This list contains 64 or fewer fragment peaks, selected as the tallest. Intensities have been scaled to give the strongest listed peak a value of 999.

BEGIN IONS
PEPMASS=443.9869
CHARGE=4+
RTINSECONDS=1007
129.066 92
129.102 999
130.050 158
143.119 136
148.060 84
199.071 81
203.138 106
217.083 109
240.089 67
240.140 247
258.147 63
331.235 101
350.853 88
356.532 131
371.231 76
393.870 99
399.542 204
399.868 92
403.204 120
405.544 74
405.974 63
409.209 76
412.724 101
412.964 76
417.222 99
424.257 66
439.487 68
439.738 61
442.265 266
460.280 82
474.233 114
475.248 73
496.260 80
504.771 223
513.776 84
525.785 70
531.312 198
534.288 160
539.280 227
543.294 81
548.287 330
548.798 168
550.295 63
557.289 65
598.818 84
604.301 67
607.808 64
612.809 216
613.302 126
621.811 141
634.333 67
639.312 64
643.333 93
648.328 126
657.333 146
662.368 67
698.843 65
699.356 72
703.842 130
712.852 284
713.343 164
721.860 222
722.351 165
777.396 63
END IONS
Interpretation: EQERKRAQSEAEKLA
How sure: fairly confident
Chemical formula: C72H125N25O27; Monoisotopic mass: 1771.9177 Da; Explained intensity: 38%; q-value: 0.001
Fragment ions: {"y2": 203.138, "y3": 331.235, "internal EKL": 371.231, "p-H2O^4": 439.487, "p-NH3^4": 439.738, "y4-H2O": 442.265, "y4": 460.280, "b8-H2O^2": 504.771, "b8^2": 513.776, "y5": 531.312, "b9-H2O^2": 548.287, "b9^2": 557.289, "b10-H2O^2": 612.809, "b10-NH3^2": 613.302, "b10^2": 621.811, "y6-NH3": 643.333, "b11-H2O^2": 648.328, "b11^2": 657.333, "b12-H2O^2": 712.852, "b12-NH3^2": 713.343, "b12^2": 721.860, "b13-NH3^2": 777.396}

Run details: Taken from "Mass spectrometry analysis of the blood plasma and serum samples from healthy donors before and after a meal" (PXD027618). The material is from Homo sapiens. Healthy donors gave serum before a meal and 3, 5, 7 and 9 h after a meal to follow how microbiota-derived (non-human) peptides in the bloodstream change over time after food intake. Serum peptidomes were searched against a combined human and human-microbiota protein database. Experimental condition: material: blood serum; clinical group: healthy; extract: endogenous peptides (below 10 kDa ultrafiltrate, C18 desalted). These peptides were analyzed without prior protease digestion. The mass spectrometer was Q Exactive HF.